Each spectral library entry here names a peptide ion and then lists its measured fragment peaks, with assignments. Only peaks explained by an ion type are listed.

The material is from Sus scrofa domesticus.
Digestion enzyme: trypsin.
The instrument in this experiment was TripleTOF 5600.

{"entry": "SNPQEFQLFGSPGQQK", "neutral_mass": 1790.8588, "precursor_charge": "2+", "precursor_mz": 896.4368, "peaks": [[226.117,0.248,"int. PQ"],[258.107,0.055,"int. QE"],[258.150,0.064,"y2-NH3"],[275.169,0.081,"y2"],[283.141,0.072,"int. PGQ"],[355.162,0.405,"int. PQE"],[410.166,0.101,"b4-NH3"],[502.225,0.082,"int. PQEF"],[539.208,0.099,"b5-NH3"],[540.276,0.093,"y5-NH3"],[556.236,0.154,"b5"],[557.304,1.000,"y5"],[630.290,0.148,"int. PQEFQ"],[644.341,0.183,"y6"],[685.289,0.055,"b6-H2O"],[701.358,0.515,"y7"],[703.302,0.082,"b6"],[786.902,0.055,"y14-H2O²⁺"],[787.381,0.110,"y14-NH3²⁺"],[795.902,0.718,"y14²⁺"],[831.393,0.100,"y8-NH3"],[848.423,0.622,"y8"],[944.435,0.073,"b8"],[961.506,0.474,"y9"],[1072.536,0.127,"y10-NH3"],[1089.572,0.279,"y10"],[1091.507,0.090,"b9"],[1236.634,0.520,"y11"],[1365.691,0.302,"y12"]]}
Reliability: 99%

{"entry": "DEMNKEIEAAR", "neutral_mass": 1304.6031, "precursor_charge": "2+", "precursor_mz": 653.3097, "peaks": [[158.094,0.068,"y1-NH3"],[175.117,0.068,"y1"],[217.085,0.187,"a2"],[245.076,0.287,"b2"],[317.194,0.219,"y3"],[376.113,0.144,"b3"],[446.237,0.185,"y4"],[531.275,0.085,"y9²⁺"],[559.322,0.787,"y5"],[587.287,0.090,"y10-NH3²⁺"],[644.786,0.087,"parent-NH3²⁺"],[670.348,0.141,"y6-H2O"],[688.367,1.000,"y6"],[730.275,0.069,"b6-NH3"],[747.284,0.070,"b6"],[816.449,0.400,"y7"],[913.487,0.134,"y8-NH3"],[930.505,0.220,"y8"]]}
Reliability: 99%

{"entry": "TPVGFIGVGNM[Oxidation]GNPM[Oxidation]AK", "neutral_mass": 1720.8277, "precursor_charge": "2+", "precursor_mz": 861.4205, "peaks": [[199.107,0.178,"b2"],[254.148,0.133,"int. PVG"],[280.167,0.133,"b3-H2O"],[298.175,0.134,"b3"],[355.198,0.432,"b4"],[462.234,0.675,"y4"],[474.273,0.489,"a5"],[502.266,0.438,"b5"],[615.357,0.311,"b6"],[633.304,0.195,"y6"],[672.365,0.178,"b7"],[753.429,0.222,"b8-H2O"],[771.442,0.178,"b8"],[829.420,0.661,"parent-CH4SO²⁺"],[852.918,0.144,"parent-NH3²⁺"],[887.403,0.794,"y9-CH4SO"],[951.393,0.737,"y9"],[986.467,0.222,"y10-CH4SO"],[1043.489,1.000,"y11-CH4SO"],[1107.489,0.924,"y11"],[1196.611,0.178,"b13-CH4SO"],[1220.580,0.578,"y12"],[1260.607,0.394,"b13"],[1367.649,0.181,"y13"],[1424.661,0.485,"y14"]]}
Reliability: 99%